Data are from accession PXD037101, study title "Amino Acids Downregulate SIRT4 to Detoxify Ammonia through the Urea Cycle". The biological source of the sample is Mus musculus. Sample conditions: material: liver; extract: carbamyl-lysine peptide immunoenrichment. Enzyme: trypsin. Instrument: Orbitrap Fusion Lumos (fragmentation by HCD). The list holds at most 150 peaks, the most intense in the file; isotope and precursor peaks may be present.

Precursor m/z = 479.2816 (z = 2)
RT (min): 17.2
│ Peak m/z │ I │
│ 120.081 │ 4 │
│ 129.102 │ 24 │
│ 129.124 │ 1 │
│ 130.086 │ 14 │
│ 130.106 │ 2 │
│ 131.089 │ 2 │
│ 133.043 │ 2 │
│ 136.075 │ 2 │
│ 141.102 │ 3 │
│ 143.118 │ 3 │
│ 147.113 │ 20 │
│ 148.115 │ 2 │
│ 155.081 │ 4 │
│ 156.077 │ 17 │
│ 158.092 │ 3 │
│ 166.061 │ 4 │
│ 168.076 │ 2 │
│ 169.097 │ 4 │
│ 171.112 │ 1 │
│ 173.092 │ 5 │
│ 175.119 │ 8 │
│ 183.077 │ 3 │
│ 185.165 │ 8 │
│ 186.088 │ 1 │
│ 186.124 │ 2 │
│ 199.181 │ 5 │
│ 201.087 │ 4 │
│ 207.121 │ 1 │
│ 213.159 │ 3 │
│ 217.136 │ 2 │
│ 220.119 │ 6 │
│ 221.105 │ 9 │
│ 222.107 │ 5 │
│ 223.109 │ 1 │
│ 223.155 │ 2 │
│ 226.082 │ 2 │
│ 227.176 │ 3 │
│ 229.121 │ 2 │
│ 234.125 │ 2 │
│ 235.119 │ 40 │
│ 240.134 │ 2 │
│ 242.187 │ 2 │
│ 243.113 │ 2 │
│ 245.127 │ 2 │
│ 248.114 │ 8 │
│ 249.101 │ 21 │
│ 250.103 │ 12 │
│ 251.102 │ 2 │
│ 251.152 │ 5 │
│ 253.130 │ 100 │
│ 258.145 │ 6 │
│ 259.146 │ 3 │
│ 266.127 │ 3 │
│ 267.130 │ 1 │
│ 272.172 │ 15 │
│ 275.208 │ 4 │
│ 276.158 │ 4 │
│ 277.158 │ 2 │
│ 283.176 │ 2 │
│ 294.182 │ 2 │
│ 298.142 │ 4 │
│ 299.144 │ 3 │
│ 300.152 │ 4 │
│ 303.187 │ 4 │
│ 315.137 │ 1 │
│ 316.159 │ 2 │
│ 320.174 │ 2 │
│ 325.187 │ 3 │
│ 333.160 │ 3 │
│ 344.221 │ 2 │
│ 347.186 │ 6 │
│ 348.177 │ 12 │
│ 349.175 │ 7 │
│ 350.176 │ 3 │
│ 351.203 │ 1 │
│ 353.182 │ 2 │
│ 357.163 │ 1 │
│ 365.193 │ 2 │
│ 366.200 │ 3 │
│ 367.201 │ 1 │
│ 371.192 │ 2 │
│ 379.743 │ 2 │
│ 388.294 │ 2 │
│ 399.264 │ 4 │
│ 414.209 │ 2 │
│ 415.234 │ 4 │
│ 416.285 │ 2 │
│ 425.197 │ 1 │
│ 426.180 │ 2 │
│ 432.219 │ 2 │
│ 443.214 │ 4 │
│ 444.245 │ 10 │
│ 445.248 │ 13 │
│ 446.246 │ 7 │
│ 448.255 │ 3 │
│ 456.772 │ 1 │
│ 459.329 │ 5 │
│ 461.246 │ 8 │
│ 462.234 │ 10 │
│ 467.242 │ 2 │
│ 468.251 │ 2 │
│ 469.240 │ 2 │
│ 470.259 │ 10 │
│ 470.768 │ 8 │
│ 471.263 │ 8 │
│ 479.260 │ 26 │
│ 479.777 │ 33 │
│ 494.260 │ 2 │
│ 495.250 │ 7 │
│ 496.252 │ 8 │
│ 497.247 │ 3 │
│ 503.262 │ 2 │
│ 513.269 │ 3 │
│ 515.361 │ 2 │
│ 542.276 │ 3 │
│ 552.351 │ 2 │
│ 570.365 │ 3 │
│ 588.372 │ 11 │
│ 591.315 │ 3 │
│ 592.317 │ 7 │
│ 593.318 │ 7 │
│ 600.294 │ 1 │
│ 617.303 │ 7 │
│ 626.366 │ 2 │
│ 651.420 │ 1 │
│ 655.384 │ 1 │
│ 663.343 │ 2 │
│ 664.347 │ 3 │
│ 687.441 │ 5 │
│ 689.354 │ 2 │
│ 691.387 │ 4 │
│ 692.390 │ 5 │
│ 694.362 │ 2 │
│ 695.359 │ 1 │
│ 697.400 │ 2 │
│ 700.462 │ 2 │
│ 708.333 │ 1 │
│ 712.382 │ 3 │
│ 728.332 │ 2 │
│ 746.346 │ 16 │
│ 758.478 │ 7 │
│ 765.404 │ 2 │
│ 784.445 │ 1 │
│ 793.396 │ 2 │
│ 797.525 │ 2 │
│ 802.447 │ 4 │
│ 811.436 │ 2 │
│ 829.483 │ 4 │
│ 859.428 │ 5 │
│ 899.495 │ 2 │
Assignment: C[Carbamidomethyl]PK[Carbamidomethyl]VIGVK (low)
Assigned peaks: 129.102 y1-H2O | 130.086 y1-NH3 | 130.106 y1-H2O M+1 | 131.089 y1-NH3 M+1 | 133.043 a1 | 147.113 y1 | 148.115 y1 M+1 | 348.177 b6-NH3^2+ | 399.264 y7^2+ | 416.285 y4 | 425.197 b3-H2O | 426.180 b3-NH3 | 443.214 b3 | 470.768 precursor-NH3^2+ | 515.361 y5 | 542.276 b4 | 694.362 b6-H2O | 700.462 y6 | 712.382 b6 | 797.525 y7 | 811.436 b7